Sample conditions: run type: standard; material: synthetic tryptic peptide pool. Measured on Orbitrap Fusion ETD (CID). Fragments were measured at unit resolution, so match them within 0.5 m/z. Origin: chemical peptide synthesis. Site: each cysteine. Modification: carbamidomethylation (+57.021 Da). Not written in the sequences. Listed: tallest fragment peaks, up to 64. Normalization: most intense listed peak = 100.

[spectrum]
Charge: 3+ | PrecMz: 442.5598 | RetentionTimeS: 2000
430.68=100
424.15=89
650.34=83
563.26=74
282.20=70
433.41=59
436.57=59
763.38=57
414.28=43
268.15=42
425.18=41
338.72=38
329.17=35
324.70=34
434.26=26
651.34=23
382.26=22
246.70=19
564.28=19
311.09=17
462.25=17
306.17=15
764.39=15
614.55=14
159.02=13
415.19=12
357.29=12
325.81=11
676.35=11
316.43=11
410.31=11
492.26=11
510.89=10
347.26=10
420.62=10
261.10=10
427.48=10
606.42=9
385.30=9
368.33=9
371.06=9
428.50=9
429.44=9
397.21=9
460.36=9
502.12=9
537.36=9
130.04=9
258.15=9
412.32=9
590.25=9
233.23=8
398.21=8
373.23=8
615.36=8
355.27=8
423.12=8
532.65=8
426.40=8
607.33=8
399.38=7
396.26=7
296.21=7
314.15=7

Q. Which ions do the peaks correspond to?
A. y3 +WEK (462.25) | y5 +ST (650.34) | y8++ +WAL (510.89) | b3 +PAH (306.17) | b4 +W (492.26) | b4++ (246.70) | b5++ +A (282.20) | b6 +L (676.35) | b6++ (338.72) | b10++ (590.25) | y1-NH3 (130.04) | y2-H2O (258.15) | b7-H2O++ or y6-H2O++ (373.23) | y6++ or b7++ (382.26) | y4 or b5 (563.26) | y6 or b7 (763.38) | precursor-H2O+++ (436.57) | Imm-W (159.02) | y5 M+1 (651.34)

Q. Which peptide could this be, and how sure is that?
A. PAHWALSTWEK
Confidence in the match: firm, 99%

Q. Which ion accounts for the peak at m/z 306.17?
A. The signal at m/z 306.17 corresponds to b3, namely the first 3 residues (PAH), charge 1+.

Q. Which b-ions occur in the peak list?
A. b3, b4, b5, b6 and b10.